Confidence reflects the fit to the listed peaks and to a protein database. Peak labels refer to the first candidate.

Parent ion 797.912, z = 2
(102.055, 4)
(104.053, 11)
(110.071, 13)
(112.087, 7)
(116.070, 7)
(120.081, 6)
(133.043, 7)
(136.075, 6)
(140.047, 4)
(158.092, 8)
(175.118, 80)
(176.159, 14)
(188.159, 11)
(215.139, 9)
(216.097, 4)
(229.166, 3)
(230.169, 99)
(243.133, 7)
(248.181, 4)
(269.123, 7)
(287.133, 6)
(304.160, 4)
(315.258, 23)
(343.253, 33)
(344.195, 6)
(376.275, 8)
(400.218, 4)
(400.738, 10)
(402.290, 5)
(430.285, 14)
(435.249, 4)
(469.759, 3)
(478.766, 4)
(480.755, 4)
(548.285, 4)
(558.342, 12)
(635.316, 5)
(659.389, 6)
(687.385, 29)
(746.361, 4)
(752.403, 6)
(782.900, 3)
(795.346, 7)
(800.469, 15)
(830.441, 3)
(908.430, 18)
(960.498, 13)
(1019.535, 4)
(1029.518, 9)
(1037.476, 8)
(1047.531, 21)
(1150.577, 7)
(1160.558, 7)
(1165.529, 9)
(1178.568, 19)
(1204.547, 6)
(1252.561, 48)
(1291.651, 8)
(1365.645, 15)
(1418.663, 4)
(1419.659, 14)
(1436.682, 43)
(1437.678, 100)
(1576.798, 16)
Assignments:
102.055	Imm-E
104.053	Imm-M
112.087	Imm-R-NH3
133.043	Imm-C(cam)
158.092	y1-NH3
175.118	y1
215.139	internal EL-CO
216.097	internal SQ
230.169	tag ion
243.133	internal EL
287.133	y2-NH3
304.160	y2
315.258	a1
343.253	b1
400.218	y3-NH3
402.290	a2
430.285	b2
548.285	y4
558.342	b3
635.316	y5
659.389	a4
687.385	b4
795.346	y6
800.469	b5
908.430	y7
960.498	b6
1019.535	a7
1029.518	b7-H2O
1037.476	y8
1047.531	b7
1150.577	a8
1160.558	b8-H2O
1165.529	y9
1178.568	b8
1252.561	y10
1291.651	b9
Match: [+229.1629]-LSQELC[+57.0215]SMIER
Conf.: firm, 99%
Lower-ranked matches: -
PTMs: a TMT 6/10/11-plex tag on the N-terminus and carbamidomethylation on C6 | Elemental formula: C63[13C]4H116N17[15N]O22S2 | Calculated mass: 1593.8058 Da | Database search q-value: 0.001 | Neutral mass: 1593.809 Da

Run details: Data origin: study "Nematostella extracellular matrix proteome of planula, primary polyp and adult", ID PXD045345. The specimen is from Nematostella vectensis. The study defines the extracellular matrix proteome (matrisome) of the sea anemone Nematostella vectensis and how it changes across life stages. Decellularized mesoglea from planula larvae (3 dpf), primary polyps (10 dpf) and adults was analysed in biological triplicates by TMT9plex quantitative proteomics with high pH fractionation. Recorded for this sample: material: decellularized mesoglea (extracellular matrix). The proteins underwent trypsin digestion. Mass spectrometer used: Q Exactive.